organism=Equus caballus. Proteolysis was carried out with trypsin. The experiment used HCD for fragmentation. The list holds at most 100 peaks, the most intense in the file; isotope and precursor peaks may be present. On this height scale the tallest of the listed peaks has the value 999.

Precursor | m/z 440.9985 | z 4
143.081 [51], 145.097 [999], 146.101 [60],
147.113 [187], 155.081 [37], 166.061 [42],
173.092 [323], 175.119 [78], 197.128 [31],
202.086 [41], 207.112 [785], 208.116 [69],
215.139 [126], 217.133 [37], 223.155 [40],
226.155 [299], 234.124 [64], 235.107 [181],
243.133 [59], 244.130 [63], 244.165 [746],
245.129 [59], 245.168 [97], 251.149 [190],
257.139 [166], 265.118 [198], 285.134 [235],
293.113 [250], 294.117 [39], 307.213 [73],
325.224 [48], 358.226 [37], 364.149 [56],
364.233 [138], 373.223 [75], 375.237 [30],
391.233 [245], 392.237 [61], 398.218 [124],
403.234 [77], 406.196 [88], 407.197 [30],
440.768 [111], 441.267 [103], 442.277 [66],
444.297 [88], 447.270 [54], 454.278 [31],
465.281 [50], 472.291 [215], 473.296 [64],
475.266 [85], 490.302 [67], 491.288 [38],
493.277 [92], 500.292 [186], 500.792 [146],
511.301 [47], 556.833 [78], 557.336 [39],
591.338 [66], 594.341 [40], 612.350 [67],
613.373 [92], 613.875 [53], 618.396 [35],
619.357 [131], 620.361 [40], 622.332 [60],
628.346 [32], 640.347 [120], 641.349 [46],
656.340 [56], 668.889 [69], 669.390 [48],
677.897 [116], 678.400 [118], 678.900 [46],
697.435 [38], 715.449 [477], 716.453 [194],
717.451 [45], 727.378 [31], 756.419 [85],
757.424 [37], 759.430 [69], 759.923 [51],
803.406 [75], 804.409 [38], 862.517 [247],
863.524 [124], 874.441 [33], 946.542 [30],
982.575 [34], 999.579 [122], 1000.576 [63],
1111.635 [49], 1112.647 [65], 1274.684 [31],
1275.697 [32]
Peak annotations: 147.113 (y1 +K), 244.165 (y2 +P), 391.233 (y3 +F), 490.302 (y4 +V), 618.396 (y5 +K), 715.449 (y6 +P), 358.226 (y6(2+)), 862.517 (y7 +F), 999.579 (y8 +H), 500.292 (y8(2+)), 556.833 (y9(2+) +L), 613.373 (y10(2+) +L), 677.897 (y11(2+) +E), 759.430 (y12(2+) +Y), 173.092 (b2 +TA), 244.130 (b3 +A), 226.155 (y2-18), 373.223 (y3-18), 472.291 (y4-18), 668.889 (y11-18(2+)), 155.081 (b2-18), 145.097 (a2), 143.081 (int. AA), 207.112 (int. AY-28), 215.139 (int. EL-28), 217.133 (int. FP-28), 223.155 (int. LH-28), 235.107 (int. AY), 243.133 (int. EL), 245.129 (int. FP), 251.149 (int. LH), 257.139 (int. HF-28), 265.118 (int. YE-28), 285.134 (int. HF), 293.113 (int. YE), 325.224 (int. PKV), 364.149 (int. AYE), 364.233 (int. LLH), 375.237 (int. KVF), 398.218 (int. LHF), 406.196 (int. YEL), 493.277 (int. ELLH), 511.301 (int. LLHF), 146.101 (a2+i), 208.116 (int. AY-28+i), 245.168 (y2+i), 294.117 (int. YE+i), 392.237 (y3+i), 407.197 (int. YEL+i), 473.296 (y4-18+i), 500.792 (y8(2+)+i), 557.336 (y9(2+)+i), 613.875 (y10(2+)+i), 669.390 (y11-18(2+)+i), 678.400 (y11(2+)+i), 678.900 (y11(2+)+2i), 716.453 (y6+i), 717.451 (y6+2i), 863.524 (y7+i), 1000.576 (y8+i)
Putative peptide: TAAYELLHFPKVFPK (confidence 99%)
Chemical formula: C87H129N19O20
Calculated mass: 1759.9661 Da
Intensity explained: 80%
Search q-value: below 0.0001
Measured neutral mass: 1759.965 Da
Stretches of unproven order: T1-A2